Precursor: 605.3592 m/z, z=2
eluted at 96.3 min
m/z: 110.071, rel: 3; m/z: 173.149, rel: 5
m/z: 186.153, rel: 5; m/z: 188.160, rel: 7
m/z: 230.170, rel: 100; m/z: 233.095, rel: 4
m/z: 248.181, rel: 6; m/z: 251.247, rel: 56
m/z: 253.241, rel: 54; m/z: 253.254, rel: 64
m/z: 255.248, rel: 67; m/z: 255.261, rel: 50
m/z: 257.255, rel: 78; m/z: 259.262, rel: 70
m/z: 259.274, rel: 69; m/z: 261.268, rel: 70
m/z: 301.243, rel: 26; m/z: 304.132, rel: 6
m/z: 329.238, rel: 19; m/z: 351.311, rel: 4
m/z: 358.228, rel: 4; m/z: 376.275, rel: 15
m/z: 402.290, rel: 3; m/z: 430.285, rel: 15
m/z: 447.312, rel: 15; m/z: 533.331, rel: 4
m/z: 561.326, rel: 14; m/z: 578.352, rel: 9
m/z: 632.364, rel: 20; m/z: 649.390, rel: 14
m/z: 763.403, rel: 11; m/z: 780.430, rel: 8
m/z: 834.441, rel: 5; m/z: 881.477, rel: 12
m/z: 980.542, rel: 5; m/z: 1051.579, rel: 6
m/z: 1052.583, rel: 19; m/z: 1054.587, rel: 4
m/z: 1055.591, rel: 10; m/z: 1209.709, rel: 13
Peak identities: {"y1+": 376.275, "y2+": 447.312, "y3+": 578.352, "y4+": 649.390, "y5+": 780.430, "y6+": 881.477, "b1+": 329.238, "b2+": 430.285, "b3+": 561.326, "b4+": 632.364, "b5+": 763.403, "b6+": 834.441, "a1+": 301.243, "a2+": 402.290, "a3+": 533.331, "parent+": 1209.709, "whole tag": 230.170}
Call: [+229.1629]-VTMAMAK[+229.1629] (confidence 99%)
Elemental formula: C47[13C]8H98N10[15N]2O13S2
Precursor error: +1.0 ppm
Share of listed intensity explained: 31%
Bonds covered: 6 of 6
Source protein: Uncharacterized protein (MGAL_10B063494, A0A8B6GCT2)
Location: 237-243

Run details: Sampled organism(s): Mytilus galloprovincialis. Sample details: material: oocytes; multiplexed conditions: seawater control, DMSO 1.5 M, ethylene glycol 1.5 M, each cryoprotectant with flash freezing or monitored slow freezing; fraction: 7. Digestion of the proteins employed trypsin. The instrument in this experiment was LTQ Orbitrap Elite.